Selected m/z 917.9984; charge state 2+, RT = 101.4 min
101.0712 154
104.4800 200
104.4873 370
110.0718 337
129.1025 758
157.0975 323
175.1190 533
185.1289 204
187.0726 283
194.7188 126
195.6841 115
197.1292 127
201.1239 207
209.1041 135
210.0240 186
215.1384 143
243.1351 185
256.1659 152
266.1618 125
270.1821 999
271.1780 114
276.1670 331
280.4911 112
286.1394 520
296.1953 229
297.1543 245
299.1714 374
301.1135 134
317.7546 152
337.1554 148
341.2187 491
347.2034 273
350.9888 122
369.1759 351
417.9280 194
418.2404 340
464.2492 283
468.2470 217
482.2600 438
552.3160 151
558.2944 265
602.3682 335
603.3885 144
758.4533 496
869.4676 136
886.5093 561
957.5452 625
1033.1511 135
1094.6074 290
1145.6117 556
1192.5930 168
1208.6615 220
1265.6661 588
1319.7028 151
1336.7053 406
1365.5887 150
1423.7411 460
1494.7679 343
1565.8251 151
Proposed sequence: GVIAASAGNHAQGVALAATR (firm, 99%)
Mods: none
Molecular formula: C77H131N27O25
Theoretical neutral mass: 1833.9809 Da
Error: +0.7 ppm
Bonds covered: 16 of 19
Source protein: L-threonine dehydratase (ilvA_3, A0ABR4RI56)
Position in protein: 70-89
Protein's organism: Bordetella bronchiseptica
Observed mass: 1833.982 Da
Order not shown by the fragments: G1-V2, G13-V14, A15-L16
Assigned peaks:
101.0712  Imm-Q
110.0718  Imm-H
129.1025  a2
157.0975  b2
175.1190  y1
185.1289  internal IA
209.1041  internal HA
256.1659  internal IAA
270.1821  b3
276.1670  y2
341.2187  b4
347.2034  y3
418.2404  y4
552.3160  b7-H2O
602.3682  y6
758.4533  y8
886.5093  y9
957.5452  y10
1094.6074  y11
1208.6615  y12
1265.6661  y13
1336.7053  y14
1423.7411  y15
1494.7679  y16
1565.8251  y17

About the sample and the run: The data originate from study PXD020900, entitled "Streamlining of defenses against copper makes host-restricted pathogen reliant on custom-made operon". Derived from Bordetella bronchiseptica. Recorded for this sample: material: cells; medium: Stainer-Scholte medium. Enzyme: trypsin. Spectra from Q Exactive.